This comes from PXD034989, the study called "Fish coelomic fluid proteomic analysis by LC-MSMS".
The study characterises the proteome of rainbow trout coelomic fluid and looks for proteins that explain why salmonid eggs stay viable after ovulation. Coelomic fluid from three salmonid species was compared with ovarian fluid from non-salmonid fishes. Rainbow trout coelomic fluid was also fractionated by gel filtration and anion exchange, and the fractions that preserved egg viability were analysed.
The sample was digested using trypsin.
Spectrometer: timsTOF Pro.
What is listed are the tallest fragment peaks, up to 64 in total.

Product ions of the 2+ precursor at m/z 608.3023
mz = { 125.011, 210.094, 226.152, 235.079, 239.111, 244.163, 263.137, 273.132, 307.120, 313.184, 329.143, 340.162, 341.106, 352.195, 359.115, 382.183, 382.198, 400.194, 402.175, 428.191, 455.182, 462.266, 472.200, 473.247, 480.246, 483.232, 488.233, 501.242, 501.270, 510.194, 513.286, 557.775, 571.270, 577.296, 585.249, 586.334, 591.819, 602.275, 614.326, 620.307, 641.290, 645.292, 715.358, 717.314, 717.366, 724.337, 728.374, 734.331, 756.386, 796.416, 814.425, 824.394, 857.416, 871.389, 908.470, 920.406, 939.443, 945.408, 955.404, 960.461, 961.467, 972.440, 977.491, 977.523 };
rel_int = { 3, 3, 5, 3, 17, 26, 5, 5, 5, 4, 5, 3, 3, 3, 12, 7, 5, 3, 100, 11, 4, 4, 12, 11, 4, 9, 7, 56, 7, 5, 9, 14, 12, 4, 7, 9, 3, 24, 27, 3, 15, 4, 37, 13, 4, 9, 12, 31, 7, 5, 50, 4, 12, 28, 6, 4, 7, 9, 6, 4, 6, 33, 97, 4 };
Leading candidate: THYVINEDPK
ID confidence: 99%
Close rivals: none
PTMs: none; Formula: C54H82N14O18; Precursor error: -2.6 ppm; Share of listed intensity explained: 70%; Cleavages seen: 8 of 9
What each peak is:
226.152  y2-H2O
239.111  b2
244.163  y2
263.137  int YV
341.106  int NED-H2O
359.115  int NED
400.194  int HYV
402.175  b3
472.200  int INED
473.247  a4
480.246  y8-H2O^2+
483.232  b4-H2O
488.233  y4
501.242  b4
557.775  y9^2+
585.249  y5-NH3
586.334  a5
602.275  y5
614.326  b5
715.358  y6
728.374  b6
796.416  y7-H2O
814.425  y7
857.416  b7
955.404  b8-NH3
960.461  y8-NH3
972.440  b8
977.491  y8